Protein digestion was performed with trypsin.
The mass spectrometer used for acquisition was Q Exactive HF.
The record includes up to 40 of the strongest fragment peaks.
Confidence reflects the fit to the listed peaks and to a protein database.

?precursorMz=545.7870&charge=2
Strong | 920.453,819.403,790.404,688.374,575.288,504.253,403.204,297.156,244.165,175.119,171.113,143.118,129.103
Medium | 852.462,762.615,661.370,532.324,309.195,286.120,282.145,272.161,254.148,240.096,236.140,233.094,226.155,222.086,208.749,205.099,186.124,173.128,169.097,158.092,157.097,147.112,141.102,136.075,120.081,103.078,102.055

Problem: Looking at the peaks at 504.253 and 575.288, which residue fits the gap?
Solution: Delta = 71.035; match: alanine (A) (residue mass 71.037).

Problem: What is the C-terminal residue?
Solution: R (arginine).

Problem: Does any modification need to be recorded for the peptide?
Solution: No, none.

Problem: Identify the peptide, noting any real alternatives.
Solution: VATMLATGGNR - 99%

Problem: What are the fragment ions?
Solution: 171.113 = b2; 575.288 = y6; 688.374 = b7; 175.119 = y1; 143.118 = a2; 504.253 = y5; 819.403 = y8; 920.453 = y9; 403.204 = b4; 244.165 = a3; 272.161 = b3; 254.148 = b3-H2O; 233.094 = internal-TM; 158.092 = y1-NH3; 205.099 = internal-TM-CO

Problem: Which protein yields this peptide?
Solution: Growth hormone-inducible transmembrane protein (GHITM, Q9H3K2), residues 333 to 343.